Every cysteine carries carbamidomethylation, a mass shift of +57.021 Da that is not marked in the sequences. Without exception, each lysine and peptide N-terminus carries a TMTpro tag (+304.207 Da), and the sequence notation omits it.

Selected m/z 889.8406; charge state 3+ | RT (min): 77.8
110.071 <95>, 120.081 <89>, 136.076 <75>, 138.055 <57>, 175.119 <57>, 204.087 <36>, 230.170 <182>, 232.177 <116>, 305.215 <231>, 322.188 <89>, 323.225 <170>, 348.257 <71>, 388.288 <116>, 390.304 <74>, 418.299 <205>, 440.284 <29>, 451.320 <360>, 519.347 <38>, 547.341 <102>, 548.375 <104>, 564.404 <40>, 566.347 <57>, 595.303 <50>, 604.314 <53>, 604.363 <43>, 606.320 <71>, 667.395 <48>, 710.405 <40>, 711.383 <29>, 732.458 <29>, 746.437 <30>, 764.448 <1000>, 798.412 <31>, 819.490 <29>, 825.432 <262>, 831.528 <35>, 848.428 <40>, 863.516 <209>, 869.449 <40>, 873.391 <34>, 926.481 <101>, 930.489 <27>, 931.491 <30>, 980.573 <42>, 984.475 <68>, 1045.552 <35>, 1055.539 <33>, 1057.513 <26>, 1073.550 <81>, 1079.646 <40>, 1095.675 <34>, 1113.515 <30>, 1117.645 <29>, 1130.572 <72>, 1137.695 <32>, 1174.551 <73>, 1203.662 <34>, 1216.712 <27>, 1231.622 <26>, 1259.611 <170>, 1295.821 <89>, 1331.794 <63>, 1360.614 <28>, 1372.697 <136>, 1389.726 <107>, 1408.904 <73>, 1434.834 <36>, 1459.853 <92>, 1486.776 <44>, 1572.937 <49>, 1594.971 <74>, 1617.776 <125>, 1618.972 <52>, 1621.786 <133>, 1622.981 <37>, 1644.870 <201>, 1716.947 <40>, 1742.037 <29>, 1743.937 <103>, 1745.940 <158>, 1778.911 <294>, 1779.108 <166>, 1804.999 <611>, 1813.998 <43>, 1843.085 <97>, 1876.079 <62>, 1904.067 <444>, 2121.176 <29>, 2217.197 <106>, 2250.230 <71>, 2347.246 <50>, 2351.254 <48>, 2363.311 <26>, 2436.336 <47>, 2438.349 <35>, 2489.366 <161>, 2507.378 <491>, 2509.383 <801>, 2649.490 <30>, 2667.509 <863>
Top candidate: IEYDTFGELKVPTDK (99%)
Elemental formula: C104[13C]21H198N20[15N]6O36
Theoretical neutral mass: 2666.4989 Da
Precursor mass error: +0.4 ppm
Intensity explained: 52%
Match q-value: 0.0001
Protein match: Fumarate hydratase, mitochondrial (Fh, P14408)
Species: Rattus norvegicus
Measured neutral mass: 2666.500 Da
Assigned peaks: y1 (451.320) | y2 (566.347) | y3 (667.395) | y4 (764.448) | y5 (863.516) | y6 (1295.821) | y7 (1408.904) | y9 (1594.971) | y10 (1742.037) | y11 (1843.085) | y13 (2121.176) | y14 (2250.230) | b1 (418.299) | b2 (547.341) | b3 (710.405) | b4 (825.432) | b5 (926.481) | b6 (1073.550) | b7 (1130.572) | b8 (1259.611) | b9 (1372.697) | b10 (1804.999) | b11 (1904.067) | b14 (2217.197) | y4-H2O (746.437) | b6-H2O (1055.539) | a1 (390.304) | a2 (519.347) | a6 (1045.552) | a8 (1231.622) | a11 (1876.079) | precursor (2667.509) | internal GELK (732.458) | imm(F) (120.081) | imm(Y) (136.076) | tag ion (305.215)

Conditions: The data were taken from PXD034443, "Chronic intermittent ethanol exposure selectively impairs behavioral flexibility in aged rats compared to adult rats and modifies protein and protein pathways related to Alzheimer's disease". Sample from Rattus norvegicus. Recorded for this sample: material: hippocampus; time: aged (70 weeks old at start); tmt mix: ethanol gavage and water gavage rats; fraction: 3. Cleavage enzyme: trypsin. Acquisition instrument: Q Exactive HF.